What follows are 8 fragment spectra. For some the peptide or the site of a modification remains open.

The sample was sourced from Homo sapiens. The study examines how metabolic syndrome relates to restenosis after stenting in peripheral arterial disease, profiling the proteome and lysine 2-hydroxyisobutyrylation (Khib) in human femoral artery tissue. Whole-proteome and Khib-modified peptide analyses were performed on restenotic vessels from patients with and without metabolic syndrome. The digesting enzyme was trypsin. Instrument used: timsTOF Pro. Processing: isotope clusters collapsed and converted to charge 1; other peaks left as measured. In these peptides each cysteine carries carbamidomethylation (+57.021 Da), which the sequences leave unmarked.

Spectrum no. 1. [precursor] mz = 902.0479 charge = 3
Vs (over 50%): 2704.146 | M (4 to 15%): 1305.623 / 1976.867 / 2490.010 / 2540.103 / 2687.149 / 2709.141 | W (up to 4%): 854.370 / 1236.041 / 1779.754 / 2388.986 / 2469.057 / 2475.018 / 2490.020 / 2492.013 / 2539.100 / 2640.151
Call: TLTSGGHAEHEGKPYCNHPCYAAM[+15.9949]
Confidence: 35%
Next best: TLTSGGHAEHEGKPYCNHP[+15.9949]CYAAM [15%]; TLTSGGHAEHEGKP[+15.9949]YCNHPCYAAM [5%]
The fragments leave the site open.
Peak annotations for the first candidate: [(1305.623, "b13"), (1976.867, "b18"), (2490.010, "y22"), (2539.100, "b23"), (2540.103, "b23 isotope"), (2704.146, "prec")]

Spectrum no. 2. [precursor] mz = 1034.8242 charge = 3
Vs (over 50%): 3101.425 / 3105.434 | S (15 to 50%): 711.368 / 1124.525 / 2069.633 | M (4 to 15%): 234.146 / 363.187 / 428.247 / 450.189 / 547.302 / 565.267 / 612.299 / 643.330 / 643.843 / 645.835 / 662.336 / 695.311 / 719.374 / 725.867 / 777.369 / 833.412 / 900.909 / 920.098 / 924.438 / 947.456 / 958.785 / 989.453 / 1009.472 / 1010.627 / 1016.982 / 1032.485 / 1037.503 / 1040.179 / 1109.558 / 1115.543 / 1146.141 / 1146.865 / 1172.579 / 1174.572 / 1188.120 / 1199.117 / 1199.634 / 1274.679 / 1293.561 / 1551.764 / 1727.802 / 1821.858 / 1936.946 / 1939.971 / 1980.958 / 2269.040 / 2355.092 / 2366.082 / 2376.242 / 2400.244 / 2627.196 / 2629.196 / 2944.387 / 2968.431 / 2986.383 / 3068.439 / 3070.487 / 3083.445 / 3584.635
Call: VITNQYNNPAGLYSSENISNFNN[+0.9840]ALESK
Confidence: 85%
Molecular formula: C134H204N36O49
Error: -2.3 ppm
Source protein: PDZ and LIM domain protein 1 (PDLIM1, O00151)
Peak annotations: [(234.146, "y2"), (363.187, "y3"), (428.247, "b4"), (547.302, "y5"), (662.336, "y6"), (719.374, "b6"), (833.412, "b7"), (900.909, "y16-NH3++"), (947.456, "b8"), (1037.503, "y9"), (1115.543, "b10"), (1124.525, "y10"), (1172.579, "b11"), (2366.082, "y22-H2O"), (2627.196, "b24"), (2986.383, "y27-NH3")]

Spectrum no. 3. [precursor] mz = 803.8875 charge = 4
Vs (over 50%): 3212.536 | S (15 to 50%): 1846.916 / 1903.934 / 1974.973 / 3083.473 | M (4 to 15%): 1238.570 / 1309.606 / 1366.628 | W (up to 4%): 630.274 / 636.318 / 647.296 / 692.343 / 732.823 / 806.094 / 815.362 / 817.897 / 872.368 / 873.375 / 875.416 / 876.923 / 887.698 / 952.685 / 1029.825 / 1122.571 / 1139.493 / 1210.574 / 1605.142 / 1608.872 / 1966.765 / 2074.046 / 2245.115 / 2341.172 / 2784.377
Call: GAP[+15.9949]GEKGEGGP[+15.9949]P[+15.9949]GVAGPP[+15.9949]GGSGP[+15.9949]AGPP[+15.9949]GPQGVKGER
Confidence: 10%
Next best: GAP[+15.9949]GEKGEGGP[+15.9949]P[+15.9949]GVAGPP[+15.9949]GGSGPAGP[+15.9949]P[+15.9949]GPQGVKGER [10%]; GAP[+15.9949]GEKGEGGP[+15.9949]P[+15.9949]GVAGPP[+15.9949]GGSGPAGPP[+15.9949]GP[+15.9949]QGVKGER [10%]; GAP[+15.9949]GEKGEGGP[+15.9949]P[+15.9949]GVAGP[+15.9949]P[+15.9949]GGSGPAGPP[+15.9949]GPQGVKGER [10%]
The fragments leave the site open.
Peak annotations for the first candidate: [(1139.493, "b13"), (1210.574, "a14"), (1238.570, "b14"), (1309.606, "b15"), (1366.628, "b16"), (1846.916, "y20"), (1903.934, "y21"), (1974.973, "y22"), (2074.046, "y23"), (3212.536, "prec")]

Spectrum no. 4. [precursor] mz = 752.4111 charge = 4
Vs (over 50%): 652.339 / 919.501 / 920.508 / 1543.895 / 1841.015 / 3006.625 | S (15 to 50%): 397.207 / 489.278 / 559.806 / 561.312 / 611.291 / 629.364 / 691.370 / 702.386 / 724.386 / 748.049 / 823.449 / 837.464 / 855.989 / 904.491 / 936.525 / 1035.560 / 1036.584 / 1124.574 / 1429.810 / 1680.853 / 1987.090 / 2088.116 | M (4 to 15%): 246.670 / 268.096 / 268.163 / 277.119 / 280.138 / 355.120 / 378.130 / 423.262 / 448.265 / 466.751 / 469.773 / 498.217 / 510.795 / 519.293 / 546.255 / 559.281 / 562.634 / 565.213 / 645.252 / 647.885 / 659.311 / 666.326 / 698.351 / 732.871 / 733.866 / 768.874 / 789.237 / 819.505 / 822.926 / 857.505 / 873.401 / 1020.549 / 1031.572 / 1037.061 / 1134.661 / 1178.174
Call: LLSHCLLVTLAAHLPAEFTPAVHASLD[-18.0106]K
Confidence: 20%
Next best: LLSHCLLVTLAAHLPAEFTPAVHAS[-18.0106]LDK [15%]
The fragments leave the site open.
Peak annotations for the first candidate: [(268.163, "int PAV"), (280.138, "int AAH"), (519.293, "b9++"), (546.255, "int PAEFT"), (611.291, "b5"), (652.339, "y6"), (724.386, "b6"), (732.871, "y14++"), (837.464, "b7"), (855.989, "b16++"), (919.501, "y9"), (920.508, "b17++"), (936.525, "b8"), (1020.549, "y10"), (1035.560, "b19-H2O++"), (1429.810, "b13"), (1987.090, "b18"), (2088.116, "b19"), (3006.625, "prec")]

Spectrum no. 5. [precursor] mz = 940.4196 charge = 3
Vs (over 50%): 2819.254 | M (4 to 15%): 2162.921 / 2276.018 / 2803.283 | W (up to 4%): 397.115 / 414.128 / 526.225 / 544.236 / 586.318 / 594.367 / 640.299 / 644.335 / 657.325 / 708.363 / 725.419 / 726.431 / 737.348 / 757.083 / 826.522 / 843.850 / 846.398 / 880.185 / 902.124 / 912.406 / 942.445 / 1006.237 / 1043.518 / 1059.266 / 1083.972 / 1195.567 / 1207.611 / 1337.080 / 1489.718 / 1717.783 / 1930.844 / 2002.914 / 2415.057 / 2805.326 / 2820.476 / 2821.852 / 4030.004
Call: SN[+0.9840]GGNLLCAVDESNDHMLSVWDWAK
Confidence: 50%
Next best: SNGGN[+0.9840]LLCAVDESNDHMLSVWDWAK [5%]
The fragments leave the site open.
Peak annotations for the first candidate: [(414.128, "b5-NH3"), (526.225, "b6-H2O"), (544.236, "b6"), (640.299, "b7-NH3"), (657.325, "b7"), (1337.080, "b24++"), (1717.783, "y14"), (2002.914, "y17"), (2162.921, "y18"), (2276.018, "y19"), (2819.254, "prec")]

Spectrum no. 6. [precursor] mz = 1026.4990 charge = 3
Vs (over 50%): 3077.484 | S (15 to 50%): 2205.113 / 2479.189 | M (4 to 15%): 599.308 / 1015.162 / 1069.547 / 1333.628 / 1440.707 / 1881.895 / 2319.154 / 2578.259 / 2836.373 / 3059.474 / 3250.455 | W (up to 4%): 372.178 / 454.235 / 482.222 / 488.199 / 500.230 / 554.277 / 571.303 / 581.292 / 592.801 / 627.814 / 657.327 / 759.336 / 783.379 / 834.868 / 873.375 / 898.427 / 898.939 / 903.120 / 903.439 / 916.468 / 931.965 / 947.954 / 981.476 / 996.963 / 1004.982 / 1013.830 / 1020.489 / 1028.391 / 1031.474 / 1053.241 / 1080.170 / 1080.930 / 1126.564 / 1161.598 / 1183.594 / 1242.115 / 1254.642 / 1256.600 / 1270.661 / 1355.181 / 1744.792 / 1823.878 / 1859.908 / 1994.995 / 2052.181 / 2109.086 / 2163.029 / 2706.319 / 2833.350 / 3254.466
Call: unassigned

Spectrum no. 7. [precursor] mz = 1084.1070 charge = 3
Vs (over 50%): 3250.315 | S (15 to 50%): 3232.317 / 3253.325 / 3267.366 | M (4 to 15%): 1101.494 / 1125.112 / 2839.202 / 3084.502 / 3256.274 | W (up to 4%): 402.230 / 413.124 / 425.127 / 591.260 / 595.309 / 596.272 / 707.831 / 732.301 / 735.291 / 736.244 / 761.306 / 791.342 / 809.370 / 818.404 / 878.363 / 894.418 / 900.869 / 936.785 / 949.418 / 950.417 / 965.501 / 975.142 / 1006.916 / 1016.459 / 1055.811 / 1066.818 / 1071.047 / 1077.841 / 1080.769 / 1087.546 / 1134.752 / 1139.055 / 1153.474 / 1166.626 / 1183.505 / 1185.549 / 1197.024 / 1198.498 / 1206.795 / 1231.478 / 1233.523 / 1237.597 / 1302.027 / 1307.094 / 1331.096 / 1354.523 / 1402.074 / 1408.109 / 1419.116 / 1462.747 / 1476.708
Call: CN[+0.9840]HGFILSHNNDCIDVDECASGN[+0.9840]GNLCR
Confidence: 40%
Next best: CN[+0.9840]HGFILSHNNDCIDVDECASGNGN[+0.9840]LCR [10%]
The fragments leave the site open.
Peak annotations for the first candidate: [(413.124, "b3"), (591.260, "b10++"), (791.342, "y7"), (878.363, "y8"), (949.418, "y9"), (1006.916, "b17++"), (3250.315, "prec")]

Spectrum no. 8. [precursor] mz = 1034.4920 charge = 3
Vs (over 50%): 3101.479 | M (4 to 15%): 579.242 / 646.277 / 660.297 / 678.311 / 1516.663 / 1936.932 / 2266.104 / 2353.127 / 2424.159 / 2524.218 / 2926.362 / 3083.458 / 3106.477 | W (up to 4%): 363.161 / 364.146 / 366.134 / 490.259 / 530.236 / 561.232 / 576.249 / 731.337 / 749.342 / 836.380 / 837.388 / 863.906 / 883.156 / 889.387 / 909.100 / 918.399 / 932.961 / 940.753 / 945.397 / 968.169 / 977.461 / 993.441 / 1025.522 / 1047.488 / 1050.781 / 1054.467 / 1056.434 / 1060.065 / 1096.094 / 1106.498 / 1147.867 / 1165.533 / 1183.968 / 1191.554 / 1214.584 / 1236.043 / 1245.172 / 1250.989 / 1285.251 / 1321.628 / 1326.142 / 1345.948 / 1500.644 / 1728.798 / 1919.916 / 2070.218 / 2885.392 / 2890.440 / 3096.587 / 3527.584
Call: SEFSQVASN[+0.9840]TIPLPLPQPNTCKDN[+0.9840]GPCK
Confidence: 85%
Molecular formula: C132H209N35O47S2
Error: +1.9 ppm
Source protein: Fibulin-2 (FBLN2, P98095)
Peak annotations: [(364.146, "b3"), (561.232, "b5-H2O"), (576.249, "y5"), (579.242, "b5"), (646.277, "y11++"), (660.297, "b6-H2O"), (678.311, "b6"), (731.337, "b7-H2O"), (749.342, "b7"), (836.380, "b8"), (837.388, "b8 isotope"), (863.906, "y15++"), (1025.522, "y18++"), (1165.533, "b11"), (1326.142, "y24++"), (1516.663, "y13"), (1919.916, "y17-NH3"), (1936.932, "y17"), (2266.104, "y20"), (2353.127, "y21"), (2424.159, "y22"), (2885.392, "y26"), (3101.479, "prec")]